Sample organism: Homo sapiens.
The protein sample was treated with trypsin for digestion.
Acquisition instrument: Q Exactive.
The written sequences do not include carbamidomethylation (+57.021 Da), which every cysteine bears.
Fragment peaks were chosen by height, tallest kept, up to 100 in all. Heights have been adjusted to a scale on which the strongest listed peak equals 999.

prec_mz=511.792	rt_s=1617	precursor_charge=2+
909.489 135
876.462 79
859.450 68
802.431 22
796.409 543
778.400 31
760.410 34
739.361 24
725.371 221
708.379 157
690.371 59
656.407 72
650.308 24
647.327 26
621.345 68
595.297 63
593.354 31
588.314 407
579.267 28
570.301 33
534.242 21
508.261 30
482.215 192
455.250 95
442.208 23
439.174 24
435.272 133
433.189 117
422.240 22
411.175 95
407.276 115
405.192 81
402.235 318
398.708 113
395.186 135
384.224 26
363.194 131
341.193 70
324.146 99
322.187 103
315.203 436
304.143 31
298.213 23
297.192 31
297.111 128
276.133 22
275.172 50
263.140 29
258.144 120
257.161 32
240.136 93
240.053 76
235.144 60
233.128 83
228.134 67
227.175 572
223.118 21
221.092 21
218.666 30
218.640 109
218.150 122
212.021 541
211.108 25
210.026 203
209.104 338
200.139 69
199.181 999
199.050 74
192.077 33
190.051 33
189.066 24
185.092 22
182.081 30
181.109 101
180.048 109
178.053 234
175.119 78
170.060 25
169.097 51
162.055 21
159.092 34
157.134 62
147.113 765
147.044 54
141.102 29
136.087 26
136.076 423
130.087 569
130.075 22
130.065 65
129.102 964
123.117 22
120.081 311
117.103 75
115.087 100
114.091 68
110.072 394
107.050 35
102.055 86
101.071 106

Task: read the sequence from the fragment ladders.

For the precursor at m/z 511.792 in charge state 2+, the neutral mass is 1021.569 Da.

The y ladder begins at 19.018 (water plus a proton) and is read from the C-terminus:
y1 147.113: +128.095 = K
y2 218.150: +71.037 = A
y3 315.203: +97.053 = P
y4 402.235: +87.032 = S
y5 588.314: +186.079 = W
y6 725.371: +137.057 = H
y7 796.409: +71.038 = A
y8 909.489: +113.080 = L/I
End of the y ladder to MH+: 113.09 = L/I

b ions, from the N-terminus, starting at a proton (1.007):
b2 227.175: +226.168 = possibly L/I + L/I
b3 298.213: +71.038 = A
b4 435.272: +137.059 = H
b5 621.345: +186.073 = W
b6 708.379: +87.034 = S
The gap from the last b ion to the whole peptide (MH+, less water) is 296.19, which corresponds to residues not identified by this step

ILAHWSPAK, calculated mass 1021.571 Da, is the peptide that was matched. The ladders do not distinguish L from I.

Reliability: high
Peak annotations: 199.181 (a2); 129.102 (y1-H2O); 147.113 (y1); 227.175 (b2); 130.087 (y1-NH3); 796.409 (y7); 315.203 (y3); 588.314 (y5); 110.072 (imm H); 209.104 (AH internal); 402.235 (y4); 725.371 (y6); 482.215 (AHWS internal); 708.379 (b6); 909.489 (y8); 395.186 (AHW internal); 435.272 (b4); 363.194 (y6++); 218.150 (y2); 407.276 (a4); 398.708 (y7++); 322.187 (LAH internal); 181.109 (AH-CO internal); 324.146 (HW internal); 455.250 (y8++); 411.175 (HWS internal); 200.139 (y2-H2O); 621.345 (b5); 690.371 (b6-H2O); 169.097 (PA internal); 159.092 (imm W); 570.301 (y5-H2O); 297.192 (y3-H2O); 593.354 (a5); 778.400 (y7-H2O); 141.102 (PA-CO internal); 384.224 (y4-H2O); 442.208 (WSPA internal); 298.213 (b3); 185.092 (SP internal)